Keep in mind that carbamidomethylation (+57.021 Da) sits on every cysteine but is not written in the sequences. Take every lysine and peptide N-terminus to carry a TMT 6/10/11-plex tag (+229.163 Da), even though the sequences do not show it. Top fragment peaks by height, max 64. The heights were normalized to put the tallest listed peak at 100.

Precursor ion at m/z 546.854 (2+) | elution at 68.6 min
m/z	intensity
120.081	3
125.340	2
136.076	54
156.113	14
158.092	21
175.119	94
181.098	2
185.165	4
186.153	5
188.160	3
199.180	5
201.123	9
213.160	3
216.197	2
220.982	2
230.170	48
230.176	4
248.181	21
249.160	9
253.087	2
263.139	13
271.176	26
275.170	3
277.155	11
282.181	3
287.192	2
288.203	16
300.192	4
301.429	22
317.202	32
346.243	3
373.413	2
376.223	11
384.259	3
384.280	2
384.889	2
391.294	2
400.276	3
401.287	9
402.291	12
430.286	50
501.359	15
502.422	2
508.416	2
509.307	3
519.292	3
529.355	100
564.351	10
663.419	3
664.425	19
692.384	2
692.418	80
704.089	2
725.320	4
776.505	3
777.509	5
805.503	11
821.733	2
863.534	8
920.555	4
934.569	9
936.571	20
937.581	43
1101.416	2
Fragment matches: 136.076 [Imm-Y]; 158.092 [y1-NH3]; 175.119 [y1]; 185.165 [internal LV-CO]; 213.160 [internal LV]; 230.170 [cleaved tag]; 249.160 [internal YI-CO]; 263.139 [internal VY]; 271.176 [y2-NH3]; 277.155 [internal YI]; 288.203 [y2]; 317.202 [b1]; 376.223 [internal LVY]; 384.259 [y3-NH3]; 401.287 [y3]; 402.291 [a2]; 430.286 [b2]; 501.359 [a3]; 529.355 [b3]; 564.351 [y4]; 663.419 [y5]; 664.425 [a4]; 692.418 [b4]; 776.505 [y6]; 777.509 [a5]; 805.503 [b5]
Potential peptides:
1. SLVYIIR (99%)
Formula: C49[13C]4H90N11[15N]O12 | Intensity explained: 74% | Bonds covered: 6 of 6 | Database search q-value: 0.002 | Source protein: FRAS1-related extracellular matrix protein 2 (Frem2, Q6NVD0) | Position in protein: 1327-1333 | Protein's organism: Mus musculus | Stretches of unproven order: none

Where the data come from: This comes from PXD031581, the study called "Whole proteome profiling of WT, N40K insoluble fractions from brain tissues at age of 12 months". Sample organism: Mus musculus. The sample: run type: fraction series; material: hippocampus; time: 12 months of age; extract: RIPA-insoluble fraction (8 M urea, 2% SDS); tmt mix: wild type and N40K transgenic; fraction: 30. Protein cleavage by trypsin. Fragmentation was carried out by HCD, with Q Exactive HF as the instrument.